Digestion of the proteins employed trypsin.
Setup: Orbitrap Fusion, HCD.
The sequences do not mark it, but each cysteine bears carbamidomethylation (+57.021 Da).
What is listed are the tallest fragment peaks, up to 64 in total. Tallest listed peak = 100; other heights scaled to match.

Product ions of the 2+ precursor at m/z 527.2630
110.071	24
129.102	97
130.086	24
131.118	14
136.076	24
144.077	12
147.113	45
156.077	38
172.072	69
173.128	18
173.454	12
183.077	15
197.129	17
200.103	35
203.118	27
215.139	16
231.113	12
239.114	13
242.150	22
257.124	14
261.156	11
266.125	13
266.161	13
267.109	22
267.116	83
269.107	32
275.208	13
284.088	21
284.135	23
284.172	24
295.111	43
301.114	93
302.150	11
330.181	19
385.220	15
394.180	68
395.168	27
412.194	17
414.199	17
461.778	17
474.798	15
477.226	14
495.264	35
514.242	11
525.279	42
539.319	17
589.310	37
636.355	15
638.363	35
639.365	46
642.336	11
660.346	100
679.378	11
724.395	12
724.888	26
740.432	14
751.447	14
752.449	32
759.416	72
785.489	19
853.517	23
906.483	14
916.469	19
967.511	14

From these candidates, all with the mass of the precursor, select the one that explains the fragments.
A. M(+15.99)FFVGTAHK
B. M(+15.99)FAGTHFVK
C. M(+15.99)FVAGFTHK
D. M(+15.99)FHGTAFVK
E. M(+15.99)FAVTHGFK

The peptide is M(+15.99)FVAGFTHK (C).

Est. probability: 0.99
Assignments: 110.071 -> immonium H | 129.102 -> y1-H2O | 130.086 -> y1-NH3 | 147.113 -> y1 | 231.113 -> b2-CH4SO | 266.161 -> y2-H2O | 267.116 -> a2 | 284.172 -> y2 | 295.111 -> b2 | 330.181 -> b3-CH4SO | 385.220 -> y3 | 394.180 -> b3 | 495.264 -> precursor-CH4SO^2 | 589.310 -> y5 | 642.336 -> y6-H2O | 660.346 -> y6 | 759.416 -> y7 | 906.483 -> y8
Probable second peptide in the scan: NGEIIIQQH (2+, m/z 526.28): 156.077 -> y1 | 172.072 -> b2 | 284.135 -> y2 | 301.114 -> b3 | 412.194 -> y3 | 414.199 -> b4 | 525.279 -> y4 | 638.363 -> y5 | 751.447 -> y6